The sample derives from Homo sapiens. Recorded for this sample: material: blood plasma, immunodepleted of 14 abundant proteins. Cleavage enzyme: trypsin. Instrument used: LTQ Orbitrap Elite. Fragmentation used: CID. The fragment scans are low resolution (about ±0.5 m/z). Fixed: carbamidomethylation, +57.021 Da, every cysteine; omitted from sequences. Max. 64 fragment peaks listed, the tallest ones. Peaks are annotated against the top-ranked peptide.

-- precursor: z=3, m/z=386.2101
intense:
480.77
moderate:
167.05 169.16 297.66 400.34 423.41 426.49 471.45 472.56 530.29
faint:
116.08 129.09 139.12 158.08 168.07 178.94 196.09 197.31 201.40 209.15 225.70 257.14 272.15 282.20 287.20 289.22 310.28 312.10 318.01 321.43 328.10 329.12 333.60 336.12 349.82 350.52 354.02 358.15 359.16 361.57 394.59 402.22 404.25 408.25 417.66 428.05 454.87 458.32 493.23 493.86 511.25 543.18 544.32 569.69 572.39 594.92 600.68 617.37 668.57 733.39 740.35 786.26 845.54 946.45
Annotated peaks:
272.15	y2
400.34	y3
471.45	y4
572.39	y5
423.41	y7++
480.77	y8++
530.29	y9++
197.31	b2
312.10	b3
169.16	a2
Call: PVDICTAKPR
Estimated probability: 99%
Monoisotopic mass: 1155.6070 Da; Precursor mass error: +1.2 ppm; Cleavages seen: 7 of 9; Observed mass: 1155.608 Da; Cleavage: one end was not made by the enzyme; Residues the ladder does not order: I4-C5, P9-R10